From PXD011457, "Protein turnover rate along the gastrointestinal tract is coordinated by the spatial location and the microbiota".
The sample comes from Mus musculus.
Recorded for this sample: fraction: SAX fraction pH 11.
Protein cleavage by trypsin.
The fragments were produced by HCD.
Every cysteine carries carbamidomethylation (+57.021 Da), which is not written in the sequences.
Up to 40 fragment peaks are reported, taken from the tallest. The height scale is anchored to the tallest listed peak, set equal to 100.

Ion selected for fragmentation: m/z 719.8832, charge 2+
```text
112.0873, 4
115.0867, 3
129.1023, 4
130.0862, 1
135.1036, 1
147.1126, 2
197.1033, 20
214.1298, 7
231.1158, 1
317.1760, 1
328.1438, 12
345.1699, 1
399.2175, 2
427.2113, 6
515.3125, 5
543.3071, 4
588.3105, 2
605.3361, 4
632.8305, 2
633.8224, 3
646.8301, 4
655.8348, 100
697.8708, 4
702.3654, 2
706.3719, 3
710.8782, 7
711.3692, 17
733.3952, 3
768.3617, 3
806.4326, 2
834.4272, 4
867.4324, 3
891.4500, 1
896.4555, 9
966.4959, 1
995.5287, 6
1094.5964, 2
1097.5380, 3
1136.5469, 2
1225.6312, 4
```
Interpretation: GRMVVYQGGTSRK, probability 99%
Modifications: none | Precursor error: +0.5 ppm | Intensity explained: 52% | Cleavages seen: 9 of 12 | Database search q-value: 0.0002 | Source protein: Villin-1 (Vil1, Q62468) | Location: 494-506 | Residues the ladder does not order: G1-R2, G9-S11
Peak labels: [(147.11, "y1"), (605.34, "y6"), (733.40, "y7"), (896.46, "y8"), (995.53, "y9"), (1094.60, "y10"), (1225.63, "y11"), (214.13, "b2"), (345.17, "b3"), (543.31, "b5"), (706.37, "b6"), (834.43, "b7"), (891.45, "b8"), (1136.55, "b11"), (646.83, "b12(2+)"), (129.10, "y1-H2O"), (130.09, "y1-NH3"), (588.31, "y6-NH3"), (197.10, "b2-NH3"), (328.14, "b3-NH3"), (427.21, "b4-NH3"), (317.18, "a3"), (515.31, "a5"), (806.43, "a7"), (710.88, "precursor-H2O(2+)"), (711.37, "precursor-NH3(2+)"), (231.12, "int(MV)"), (112.09, "immonium R-NH3")]